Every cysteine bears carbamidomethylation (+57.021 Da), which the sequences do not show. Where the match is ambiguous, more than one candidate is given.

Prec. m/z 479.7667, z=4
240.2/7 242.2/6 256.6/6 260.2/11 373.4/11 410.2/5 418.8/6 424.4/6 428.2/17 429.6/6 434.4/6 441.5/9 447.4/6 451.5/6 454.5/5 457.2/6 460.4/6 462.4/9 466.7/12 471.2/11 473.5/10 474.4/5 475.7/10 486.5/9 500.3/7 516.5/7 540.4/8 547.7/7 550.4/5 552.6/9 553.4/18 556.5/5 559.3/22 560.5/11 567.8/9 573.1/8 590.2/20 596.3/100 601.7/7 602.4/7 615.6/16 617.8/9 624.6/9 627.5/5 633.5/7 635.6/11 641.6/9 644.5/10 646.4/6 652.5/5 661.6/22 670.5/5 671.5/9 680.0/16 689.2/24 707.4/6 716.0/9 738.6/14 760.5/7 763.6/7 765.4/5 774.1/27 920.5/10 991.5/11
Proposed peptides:
  IQKAVEQKACNCLLLK (0.99)
Modifications: only the fixed ones; Formula: C82H146N24O24S2; Mass error: -0.3 ppm; Share of listed intensity explained: 30%; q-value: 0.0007; From protein: Beta-enolase (ENO3, A0ABM5EJR9); Protein positions: 328-343; Taxon: Pogona vitticeps; Residues whose order the peaks leave open: I1-Q2, Q7-K8, L15-K16
Assignments: 774.1 (y13++), 689.2 (y11++), 559.3 (y14+++), 680.0 (y11-H2O++), 738.6 (y12++), 991.5 (y8), 260.2 (y2), 373.4 (y3), 475.7 (precursor-H2O++++), 920.5 (y7), 486.5 (y4), 716.0 (b12++), 624.6 (y10++), 540.4 (b5), 760.5 (y6), 646.4 (y5), 652.5 (b6-NH3)

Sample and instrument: The biological material was derived from Pogona vitticeps. Digestion: trypsin. These spectra were measured on Orbitrap Fusion Lumos. MS2 resolution: low (0.5 m/z tolerance).